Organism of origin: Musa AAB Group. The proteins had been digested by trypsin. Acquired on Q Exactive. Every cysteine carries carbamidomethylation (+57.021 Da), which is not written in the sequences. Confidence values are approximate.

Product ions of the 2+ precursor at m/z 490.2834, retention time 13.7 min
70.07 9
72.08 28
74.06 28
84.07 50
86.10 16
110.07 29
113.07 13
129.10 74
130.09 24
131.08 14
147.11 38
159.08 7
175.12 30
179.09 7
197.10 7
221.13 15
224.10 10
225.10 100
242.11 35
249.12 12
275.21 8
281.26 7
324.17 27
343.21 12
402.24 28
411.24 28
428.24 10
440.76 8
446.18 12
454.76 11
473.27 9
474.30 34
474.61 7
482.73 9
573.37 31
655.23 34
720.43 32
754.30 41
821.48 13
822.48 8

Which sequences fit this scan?
ASTFVAQKK (secure)

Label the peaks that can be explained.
{"129.10": "y1-H2O", "147.11": "y1", "242.11": "b3-H2O", "474.30": "y4", "720.43": "y6", "573.37": "y5", "411.24": "y7²⁺", "402.24": "y7-H2O²⁺", "74.06": "imm(T)", "72.08": "imm(V)", "130.09": "y1-NH3", "131.08": "a2", "821.48": "y7", "454.76": "y8²⁺", "275.21": "y2", "159.08": "b2"}